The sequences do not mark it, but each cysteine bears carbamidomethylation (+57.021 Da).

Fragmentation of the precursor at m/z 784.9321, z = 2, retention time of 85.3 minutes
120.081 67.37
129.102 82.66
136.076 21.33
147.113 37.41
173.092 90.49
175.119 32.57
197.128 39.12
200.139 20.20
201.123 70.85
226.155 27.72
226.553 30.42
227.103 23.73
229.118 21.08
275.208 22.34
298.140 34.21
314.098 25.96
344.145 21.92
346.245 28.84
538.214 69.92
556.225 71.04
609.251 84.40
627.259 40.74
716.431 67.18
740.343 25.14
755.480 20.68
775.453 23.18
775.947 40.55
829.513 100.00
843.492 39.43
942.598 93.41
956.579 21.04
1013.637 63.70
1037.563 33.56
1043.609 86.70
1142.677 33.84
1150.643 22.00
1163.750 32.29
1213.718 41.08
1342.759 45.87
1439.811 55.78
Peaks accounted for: 829.51: y7+ | 942.60: y8+ | 173.09: int. TA | 609.25: b6-H2O+ | 129.10: y1-H2O+ | 556.23: b5+ | 201.12: int. ID-CO | 538.21: b5-H2O+ | 716.43: y6+ | 1013.64: y9+ | 1439.81: y13-H2O+ | 627.26: b6+ | 197.13: a2+ | 147.11: y1+ | 346.25: y3+ | 740.34: b7+ | 275.21: y2+ | 344.15: int. IDD | 229.12: int. ID | 200.14: int. AK
Best hit: (pyro)-QIDDTALIEQIAKK
Certainty: near certain, 99%
Modified residues: cyclisation to pyroglutamate on the N-terminus; Formula: C69H117N17O24; Theoretical neutral mass: 1567.8457 Da; Precursor error: +2.5 ppm; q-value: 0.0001; Protein: Aspartyl/glutamyl-tRNA(Asn/Gln) amidotransferase subunit B (gatB, H9UEJ8); Protein positions: 416-429; Organism: Fervidobacterium pennivorans; Neutral mass: 1567.850 Da; Order not shown by the fragments: Q1-T5, E9-I11

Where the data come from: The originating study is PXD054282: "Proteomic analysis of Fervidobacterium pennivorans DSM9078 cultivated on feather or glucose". The sample analysed here came from Fervidobacterium pennivorans DSM 9078. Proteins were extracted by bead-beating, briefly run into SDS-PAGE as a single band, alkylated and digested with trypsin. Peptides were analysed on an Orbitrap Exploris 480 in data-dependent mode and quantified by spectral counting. Conditions of this sample: strain: DSM 9078; genome: CP003260. The sample was digested using trypsin. Source instrument: Orbitrap Exploris 480.